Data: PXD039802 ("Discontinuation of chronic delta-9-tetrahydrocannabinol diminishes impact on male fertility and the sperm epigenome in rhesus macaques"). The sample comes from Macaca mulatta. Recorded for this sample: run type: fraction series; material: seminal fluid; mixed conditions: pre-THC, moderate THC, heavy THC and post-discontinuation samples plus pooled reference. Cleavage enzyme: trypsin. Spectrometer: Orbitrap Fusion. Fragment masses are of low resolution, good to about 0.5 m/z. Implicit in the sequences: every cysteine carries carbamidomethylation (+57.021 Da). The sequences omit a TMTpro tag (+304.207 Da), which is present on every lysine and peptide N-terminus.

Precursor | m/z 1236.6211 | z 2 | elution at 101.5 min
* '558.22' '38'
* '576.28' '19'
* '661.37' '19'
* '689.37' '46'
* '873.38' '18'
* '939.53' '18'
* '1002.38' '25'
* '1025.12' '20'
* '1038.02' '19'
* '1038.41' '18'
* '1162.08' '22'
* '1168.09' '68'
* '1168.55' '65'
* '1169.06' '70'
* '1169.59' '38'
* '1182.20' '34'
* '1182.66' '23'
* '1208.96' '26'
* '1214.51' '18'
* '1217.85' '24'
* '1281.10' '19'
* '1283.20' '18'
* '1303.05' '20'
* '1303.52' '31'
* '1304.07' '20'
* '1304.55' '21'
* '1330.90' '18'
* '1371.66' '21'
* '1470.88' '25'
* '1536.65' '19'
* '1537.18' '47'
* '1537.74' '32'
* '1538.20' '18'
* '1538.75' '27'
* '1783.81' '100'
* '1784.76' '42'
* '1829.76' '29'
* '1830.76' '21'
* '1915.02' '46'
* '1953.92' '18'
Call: DVGLPLCQALVEAEDGNPDR
Match confidence: fairly confident, 90%
Mods: only the fixed ones
Theoretical neutral mass: 2471.2287 Da
Matched intensity: 36%
Bond coverage: 8 of 19
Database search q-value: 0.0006
Observed mass: 2471.228 Da
Assignments: 558.22 y5, 873.38 y8, 1002.38 y9, 1214.51 y11, 1783.81 y16, 1953.92 y18, 576.28 b3, 689.37 b4, 1371.66 b10, 1470.88 b11, 1915.02 b15, 661.37 a4, 1784.76 y16 isotope